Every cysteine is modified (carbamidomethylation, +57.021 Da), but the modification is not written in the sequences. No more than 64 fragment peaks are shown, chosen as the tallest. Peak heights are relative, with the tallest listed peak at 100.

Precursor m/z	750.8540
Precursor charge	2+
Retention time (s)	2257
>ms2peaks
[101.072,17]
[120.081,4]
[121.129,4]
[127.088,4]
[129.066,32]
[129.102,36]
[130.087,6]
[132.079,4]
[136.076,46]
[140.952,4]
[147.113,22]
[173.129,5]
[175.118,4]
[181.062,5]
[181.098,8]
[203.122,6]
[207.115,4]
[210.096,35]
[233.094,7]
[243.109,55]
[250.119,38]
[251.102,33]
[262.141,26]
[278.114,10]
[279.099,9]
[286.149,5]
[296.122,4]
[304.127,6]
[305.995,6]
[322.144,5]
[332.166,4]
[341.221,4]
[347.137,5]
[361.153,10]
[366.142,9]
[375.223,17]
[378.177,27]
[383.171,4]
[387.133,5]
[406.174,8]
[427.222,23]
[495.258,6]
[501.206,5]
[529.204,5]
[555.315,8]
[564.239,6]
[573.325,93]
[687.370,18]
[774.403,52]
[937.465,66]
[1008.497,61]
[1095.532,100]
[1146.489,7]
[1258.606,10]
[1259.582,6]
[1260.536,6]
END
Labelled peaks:
y1 147.113
y2 262.141
y3 375.223
y5 573.325
y6 687.370
y7 774.403
y8 937.465
y9 1008.497
y10 1095.532
y11 1258.606
b2 129.066
b3 243.109
b4 406.174
b6 564.239
y1-H2O 129.102
y1-NH3 130.087
y5-H2O 555.315
a2 101.072
a4 378.177
internal YS-H2O 233.094
internal NY-CO 250.119
internal YS 251.102
internal NY 278.114
internal PTID 427.222
immonium Y 136.076
Candidate: GANYSAYSNPTIDK [firm, 99%]
Elemental formula: C65H97N17O24
Calculated mass: 1499.6892 Da
Intensity explained: 80%
Backbone bonds with an ion: 11 of 13
From protein: ABC-type transport system, oligopeptide-family extracellular solute-binding protein (oppA, Q18A51)
Stretches of unproven order: G1-A2, P10-T11

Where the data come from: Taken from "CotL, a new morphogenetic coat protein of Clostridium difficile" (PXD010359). Species sampled: Clostridioides difficile 630. Conditions of this sample: strain: 630; material: spores; extract: total spore proteins, urea 8 M. Digestion enzyme: trypsin. Mass spectrometer: Q Exactive HF. Fragmentation method: HCD.